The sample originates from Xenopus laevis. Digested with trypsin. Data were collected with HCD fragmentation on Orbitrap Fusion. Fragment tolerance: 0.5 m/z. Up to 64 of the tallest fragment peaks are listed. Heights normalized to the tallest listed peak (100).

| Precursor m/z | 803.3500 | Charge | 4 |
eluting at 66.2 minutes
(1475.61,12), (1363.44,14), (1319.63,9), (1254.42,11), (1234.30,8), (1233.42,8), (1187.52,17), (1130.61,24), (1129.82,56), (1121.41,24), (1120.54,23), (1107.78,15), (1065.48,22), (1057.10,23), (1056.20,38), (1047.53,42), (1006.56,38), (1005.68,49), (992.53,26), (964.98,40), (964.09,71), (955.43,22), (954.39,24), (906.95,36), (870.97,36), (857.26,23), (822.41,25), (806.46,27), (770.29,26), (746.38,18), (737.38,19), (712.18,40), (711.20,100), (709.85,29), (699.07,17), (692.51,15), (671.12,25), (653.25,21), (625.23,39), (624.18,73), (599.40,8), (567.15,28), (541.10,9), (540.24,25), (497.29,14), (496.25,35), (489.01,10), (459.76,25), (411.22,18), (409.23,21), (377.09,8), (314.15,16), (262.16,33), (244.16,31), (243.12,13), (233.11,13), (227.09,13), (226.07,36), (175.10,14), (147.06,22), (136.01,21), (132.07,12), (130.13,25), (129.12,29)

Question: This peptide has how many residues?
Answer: Number of residues: 28.

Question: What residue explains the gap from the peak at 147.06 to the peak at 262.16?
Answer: The step is 115.10; aspartate (D) has residue mass 115.03 and matches it.

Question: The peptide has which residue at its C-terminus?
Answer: Lysine, K.

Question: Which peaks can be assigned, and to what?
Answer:
ion	m/z
y1	147.06
y2	262.16
y3	409.23
y4	496.25
y5	567.15
y6	624.18
y7	711.20
b2	233.11
b5	540.24
b6	671.12
b7	857.26
b10	1233.42
b13^2+	806.46
b14^2+	870.97
b16^2+	964.09
b19^2+	1129.82
b26^2+	1475.61
b6-H2O	653.25
b19-H2O^2+	1120.54
y4 isotope	497.29
b5 isotope	541.10
y6 isotope	625.23
y7 isotope	712.18

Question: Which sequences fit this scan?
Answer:
1) MTVAHMWFDNQIHEADTTENQSGASFDK (prob. 0.99)

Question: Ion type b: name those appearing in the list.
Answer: b2, b5, b6, b7, b10, b13, b14, b16, b19 and b26.

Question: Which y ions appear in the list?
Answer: y1, y2, y3, y4, y5, y6 and y7.

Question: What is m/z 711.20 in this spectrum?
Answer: The annotation at m/z 711.20 is y7, which stands for the last 7 residues (SGASFDK), charge 1+.